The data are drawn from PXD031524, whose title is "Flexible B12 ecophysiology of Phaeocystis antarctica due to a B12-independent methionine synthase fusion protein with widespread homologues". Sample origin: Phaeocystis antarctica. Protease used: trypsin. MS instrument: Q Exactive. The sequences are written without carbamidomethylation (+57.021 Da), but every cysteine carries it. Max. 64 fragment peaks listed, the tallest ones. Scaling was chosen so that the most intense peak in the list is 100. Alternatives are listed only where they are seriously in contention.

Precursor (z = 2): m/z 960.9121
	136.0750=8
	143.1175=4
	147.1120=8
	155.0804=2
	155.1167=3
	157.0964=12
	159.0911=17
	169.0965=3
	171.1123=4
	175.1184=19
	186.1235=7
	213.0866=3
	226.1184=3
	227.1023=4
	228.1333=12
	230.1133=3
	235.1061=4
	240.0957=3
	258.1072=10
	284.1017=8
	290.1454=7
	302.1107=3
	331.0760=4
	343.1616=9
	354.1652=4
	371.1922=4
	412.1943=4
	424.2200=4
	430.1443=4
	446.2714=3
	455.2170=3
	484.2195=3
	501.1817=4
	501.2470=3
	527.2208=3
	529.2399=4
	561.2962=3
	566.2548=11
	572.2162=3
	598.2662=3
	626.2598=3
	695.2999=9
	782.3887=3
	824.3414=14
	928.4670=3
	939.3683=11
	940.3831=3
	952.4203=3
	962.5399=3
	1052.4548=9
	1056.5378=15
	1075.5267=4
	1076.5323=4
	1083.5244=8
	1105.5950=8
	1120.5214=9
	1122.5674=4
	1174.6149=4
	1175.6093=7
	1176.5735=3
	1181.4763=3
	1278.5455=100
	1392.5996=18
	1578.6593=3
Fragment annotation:
175.1184: y1
290.1454: y2
566.2548: y4
695.2999: y5
824.3414: y6
939.3683: y7
1052.4548: y8
1278.5455: y10
1392.5996: y11
1578.6593: y12
157.0964: b2
228.1333: b3
343.1616: b4
529.2399: b5
626.2598: b6-NH3
501.2470: a5
143.1175: internal VA-CO
171.1123: internal VA
227.1023: internal PE
302.1107: internal DW
527.2208: internal WNPE
159.0911: imm(W)
Match: GVADWNPELDEEFEDR
Certainty: near certain, 99%
PTMs: none
Molecular formula: C83H117N21O32
Precursor error: -4.0 ppm
Explained intensity: 59%
Cleavages seen: 12 of 15
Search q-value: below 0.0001
Protein match: Matrin-type domain-containing protein (PANT1444_LOCUS19895, A0A7S0NFE3)
Protein positions: 372-387
Species: Phaeocystis antarctica
Precursor neutral mass: 1919.810 Da
Order not shown by the fragments: G1-V2, P7-E8, F13-E14